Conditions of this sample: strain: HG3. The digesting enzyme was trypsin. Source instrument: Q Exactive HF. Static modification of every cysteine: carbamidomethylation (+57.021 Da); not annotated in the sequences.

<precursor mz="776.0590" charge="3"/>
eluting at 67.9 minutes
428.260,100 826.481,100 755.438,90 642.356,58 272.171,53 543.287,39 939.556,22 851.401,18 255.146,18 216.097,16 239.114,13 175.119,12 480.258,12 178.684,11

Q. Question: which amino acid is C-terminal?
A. Arginine, R.

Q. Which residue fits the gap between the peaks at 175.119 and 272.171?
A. gap=97.052; residue=proline (P); residue mass=97.053

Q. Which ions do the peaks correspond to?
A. {"y1": 175.12, "y2": 272.17, "y4": 428.26, "y5": 543.29, "y6": 642.36, "y7": 755.44, "y8": 826.48, "y9": 939.56, "b2": 239.11, "b4": 480.26, "b7": 851.40, "y2-NH3": 255.15}

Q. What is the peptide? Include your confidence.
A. HTQLQENFGANM[Oxidation]LAIVDGVPR
Confidence: confident
Next best: -

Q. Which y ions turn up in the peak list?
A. y1, y2, y4, y5, y6, y7, y8 and y9.

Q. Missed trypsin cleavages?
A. None.

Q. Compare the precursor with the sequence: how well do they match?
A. The error is +0.7 ppm, given a calculated m/z of 776.0585.

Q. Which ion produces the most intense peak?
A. That peak, m/z 428.260, is y4: the last 4 residues (GVPR), charge 1+.